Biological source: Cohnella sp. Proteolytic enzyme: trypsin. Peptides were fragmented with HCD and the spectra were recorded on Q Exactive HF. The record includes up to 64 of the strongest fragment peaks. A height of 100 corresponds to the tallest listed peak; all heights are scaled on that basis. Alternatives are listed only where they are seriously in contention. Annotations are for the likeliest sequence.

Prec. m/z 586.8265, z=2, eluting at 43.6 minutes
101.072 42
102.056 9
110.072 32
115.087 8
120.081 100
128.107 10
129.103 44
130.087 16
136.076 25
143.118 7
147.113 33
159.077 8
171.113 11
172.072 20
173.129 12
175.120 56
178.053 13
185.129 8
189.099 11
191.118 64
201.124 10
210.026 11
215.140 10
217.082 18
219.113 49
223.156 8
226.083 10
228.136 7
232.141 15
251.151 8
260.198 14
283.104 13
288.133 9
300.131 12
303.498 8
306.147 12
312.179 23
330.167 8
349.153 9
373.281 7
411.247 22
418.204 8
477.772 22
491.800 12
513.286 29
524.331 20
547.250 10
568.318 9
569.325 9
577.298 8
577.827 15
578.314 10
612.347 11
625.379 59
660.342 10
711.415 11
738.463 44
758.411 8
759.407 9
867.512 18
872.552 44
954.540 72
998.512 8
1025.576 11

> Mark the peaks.
y1 (175.120), y2 (312.179), y3 (411.247), y4 (524.331), y5 (625.379), y6 (738.463), y7 (867.512), y8 (954.540), y8 2+ (477.772), y9 (1025.576), y9 2+ (513.286), b2 (219.113), b3 (306.147), b3-H2O (288.133), a2 (191.118), p-H2O 2+ (577.827), p-NH3 2+ (578.314), internal AS (159.077), internal LT (215.140), internal SE (217.082), internal SEL (330.167), immonium E (102.056), immonium H (110.072), immonium F (120.081)

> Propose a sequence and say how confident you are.
FASELTLVHR [high]

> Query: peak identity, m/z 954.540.
m/z 954.540 is due to y8, that is, the last 8 residues (SELTLVHR), charge 1+.

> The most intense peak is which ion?
mz=120.081; ion=immonium F; description=the immonium ion of phenylalanine

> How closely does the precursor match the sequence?
We calculate m/z 586.8248, so the error is +3.0 ppm.